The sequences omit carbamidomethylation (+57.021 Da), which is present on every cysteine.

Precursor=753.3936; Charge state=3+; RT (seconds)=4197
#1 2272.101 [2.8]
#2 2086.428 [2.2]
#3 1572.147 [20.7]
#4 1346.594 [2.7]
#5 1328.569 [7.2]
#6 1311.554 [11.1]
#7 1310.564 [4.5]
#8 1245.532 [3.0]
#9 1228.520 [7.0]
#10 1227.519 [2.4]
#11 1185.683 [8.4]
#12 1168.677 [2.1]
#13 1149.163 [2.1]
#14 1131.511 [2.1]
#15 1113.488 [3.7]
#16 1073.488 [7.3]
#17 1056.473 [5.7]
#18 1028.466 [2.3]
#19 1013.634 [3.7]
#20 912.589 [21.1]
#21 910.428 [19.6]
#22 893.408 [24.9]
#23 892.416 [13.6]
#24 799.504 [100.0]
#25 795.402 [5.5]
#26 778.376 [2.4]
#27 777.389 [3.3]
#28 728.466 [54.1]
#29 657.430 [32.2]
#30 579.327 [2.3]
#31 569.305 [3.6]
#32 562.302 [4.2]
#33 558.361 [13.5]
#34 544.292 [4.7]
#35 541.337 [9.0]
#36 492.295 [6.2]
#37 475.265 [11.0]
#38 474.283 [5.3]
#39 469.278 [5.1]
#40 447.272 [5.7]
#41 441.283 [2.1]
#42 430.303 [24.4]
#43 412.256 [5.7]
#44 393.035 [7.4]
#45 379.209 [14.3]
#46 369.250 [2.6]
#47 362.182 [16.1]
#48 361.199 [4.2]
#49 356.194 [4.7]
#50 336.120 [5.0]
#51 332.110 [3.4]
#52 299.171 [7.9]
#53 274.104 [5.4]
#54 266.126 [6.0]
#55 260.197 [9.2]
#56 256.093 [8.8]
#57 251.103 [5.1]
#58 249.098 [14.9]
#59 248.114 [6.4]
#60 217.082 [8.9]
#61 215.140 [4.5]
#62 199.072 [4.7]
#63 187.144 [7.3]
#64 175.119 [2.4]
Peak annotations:
ion	m/z
y3++	187.144
internal SE-H2O	199.072
internal TL	215.140
internal SE	217.082
b2-H2O	248.114
b2-NH3	249.098
internal GDT-H2O	256.093
y2	260.197
b2	266.126
internal GDT	274.104
internal AVQ	299.171
internal SED	332.110
internal DYG	336.120
internal AVQG	356.194
b3-H2O	361.199
b3-NH3	362.182
b3	379.209
internal QGLL	412.256
y4	430.303
b4-H2O	474.283
b4-NH3	475.265
b4	492.295
y5-NH3	541.337
y5	558.361
b5-NH3	562.302
b5	579.327
y6	657.430
y7	728.466
b7-H2O	777.389
b7-NH3	778.376
b7	795.402
y8	799.504
b8-H2O	892.416
b8-NH3	893.408
b8	910.428
y9	912.589
y10	1013.634
b9-NH3	1056.473
b9	1073.488
b10-NH3	1113.488
y12	1185.683
b11-H2O	1227.519
b11-NH3	1228.520
b11	1245.532
b12-H2O	1328.569
b12	1346.594
Rank 1: QHLLSSEDYGDTLAAVQGLLK
Confidence in the match: almost certain
Modified residues: none
Chemical formula: C99H160N26O34
Theoretical neutral mass: 2257.1590 Da
Mass error: -0.0 ppm
Intensity explained: 86%
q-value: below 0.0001
Order taken from the database: Q1-H2, S6-E7, G10-D11, L20-K21

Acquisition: Source organism: Schistosoma mansoni. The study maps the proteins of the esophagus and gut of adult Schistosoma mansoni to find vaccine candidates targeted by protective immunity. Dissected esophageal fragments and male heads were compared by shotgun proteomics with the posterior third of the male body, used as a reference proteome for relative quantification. The digestion used trypsin.